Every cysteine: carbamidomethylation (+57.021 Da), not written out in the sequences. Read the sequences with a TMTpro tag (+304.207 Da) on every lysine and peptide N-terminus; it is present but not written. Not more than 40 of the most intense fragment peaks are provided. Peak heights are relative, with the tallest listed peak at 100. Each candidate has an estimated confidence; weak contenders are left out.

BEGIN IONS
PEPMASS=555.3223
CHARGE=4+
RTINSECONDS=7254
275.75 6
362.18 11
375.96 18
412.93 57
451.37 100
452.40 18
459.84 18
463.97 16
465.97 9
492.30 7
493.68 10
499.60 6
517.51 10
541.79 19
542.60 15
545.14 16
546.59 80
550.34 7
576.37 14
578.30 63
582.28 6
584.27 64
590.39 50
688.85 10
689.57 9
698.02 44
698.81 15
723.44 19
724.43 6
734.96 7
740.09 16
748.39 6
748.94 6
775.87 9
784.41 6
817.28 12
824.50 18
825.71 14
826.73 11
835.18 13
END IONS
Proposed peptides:
1. TGLFTPDLAFEATVK, probability 0.99
Modifications: only the fixed ones
Elemental formula: C91[13C]14H166N18[15N]4O29
Calculated mass: 2217.2542 Da
Matched intensity: 37%
Backbone bonds with an ion: 6 of 14
Residues the ladder does not order: T1-L3, P6-A12
Marked peaks: 275.75 [y2++] | 412.93 [b5++] | 451.37 [y1+] | 452.40 [y1+ iso1] | 550.34 [y2+] | 576.37 [b3+] | 698.02 [y10++] | 723.44 [b4+] | 724.43 [b4+ iso1] | 748.39 [y11++] | 784.41 [b12++] | 824.50 [b5+] | 835.18 [b13++]

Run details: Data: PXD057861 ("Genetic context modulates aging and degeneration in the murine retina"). In terms of species, the sample is from Mus musculus. Sample conditions: material: retina; mixed conditions: nine mouse strains at 4, 12 and 18 months, both sexes, plus pooled carrier channel. enzyme=trypsin. MS2 spectra: CID, acquired on Orbitrap Eclipse. Fragments were measured at unit resolution, so match them within 0.5 m/z.